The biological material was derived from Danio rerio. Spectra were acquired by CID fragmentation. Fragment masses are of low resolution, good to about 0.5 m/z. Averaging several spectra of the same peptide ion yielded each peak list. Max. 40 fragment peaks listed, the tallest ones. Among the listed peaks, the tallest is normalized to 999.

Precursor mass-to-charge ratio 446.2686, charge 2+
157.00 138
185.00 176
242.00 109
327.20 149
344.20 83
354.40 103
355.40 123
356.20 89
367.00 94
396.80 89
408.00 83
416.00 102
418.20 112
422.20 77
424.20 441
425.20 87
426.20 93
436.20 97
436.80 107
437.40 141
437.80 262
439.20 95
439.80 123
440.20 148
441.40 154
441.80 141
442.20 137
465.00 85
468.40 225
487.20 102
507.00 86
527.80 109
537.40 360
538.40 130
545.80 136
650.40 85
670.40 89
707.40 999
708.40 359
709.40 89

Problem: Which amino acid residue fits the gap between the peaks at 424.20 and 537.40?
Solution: A difference of 113.20 is observed; it matches leucine or isoleucine (L/I), residue mass 113.08.

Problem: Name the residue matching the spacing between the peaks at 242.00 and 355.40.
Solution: For a gap of 113.40, the match is leucine or isoleucine (L/I), with residue mass 113.08.

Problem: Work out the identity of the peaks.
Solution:
- y3, 367.00
- y4, 424.20
- y5, 537.40
- y6, 650.40
- y7, 707.40
- y7 2+, 354.40
- b2, 185.00
- b3, 242.00
- b4, 355.40
- b5, 468.40
- b7-H2O, 670.40
- a2, 157.00
- precursor-H2O 2+, 437.40
- y4 isotope, 425.20
- y5 isotope, 538.40
- y7 isotope, 708.40

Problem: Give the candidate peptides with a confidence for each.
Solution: ALGLLGYGK
Reliability: confident

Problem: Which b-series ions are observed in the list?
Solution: b2, b3, b4 and b5.